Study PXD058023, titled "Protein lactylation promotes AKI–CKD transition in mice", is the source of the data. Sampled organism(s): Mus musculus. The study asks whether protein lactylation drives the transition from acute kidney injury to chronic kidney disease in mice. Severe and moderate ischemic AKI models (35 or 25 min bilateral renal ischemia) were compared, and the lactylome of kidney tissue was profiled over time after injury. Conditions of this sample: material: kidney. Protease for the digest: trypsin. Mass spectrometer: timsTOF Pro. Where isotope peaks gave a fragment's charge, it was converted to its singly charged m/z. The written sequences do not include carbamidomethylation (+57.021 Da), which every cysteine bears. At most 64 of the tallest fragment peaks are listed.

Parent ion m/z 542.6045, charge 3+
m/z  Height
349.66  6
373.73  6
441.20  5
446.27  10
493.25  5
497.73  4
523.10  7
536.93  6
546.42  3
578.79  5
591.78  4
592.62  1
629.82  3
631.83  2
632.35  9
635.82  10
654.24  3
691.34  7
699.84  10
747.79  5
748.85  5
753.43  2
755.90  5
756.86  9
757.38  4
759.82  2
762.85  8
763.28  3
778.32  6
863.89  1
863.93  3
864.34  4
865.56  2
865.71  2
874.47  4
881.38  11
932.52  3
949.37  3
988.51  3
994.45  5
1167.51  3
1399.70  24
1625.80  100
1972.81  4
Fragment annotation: 446.27 = y3 +K[+86.0368]GR | 632.35 = y4 +W | 874.47 = y6 +EL | 699.84 = y11^2 | 756.86 = y12^2 +N | 881.38 = b8 | 994.45 = b9 +L | 497.73 = b9^2 | 691.34 = y11-17^2 | 864.34 = b8-17 | 536.93 = p-17^3 | 1625.80 = p
Call: LNENHSGELWK[+86.0368]GR
Conf.: good, 90%
Runners-up: none close
Modifications: hydroxyisobutyrylation on K11; Share of listed intensity explained: 55%; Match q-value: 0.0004; Organism: Mus musculus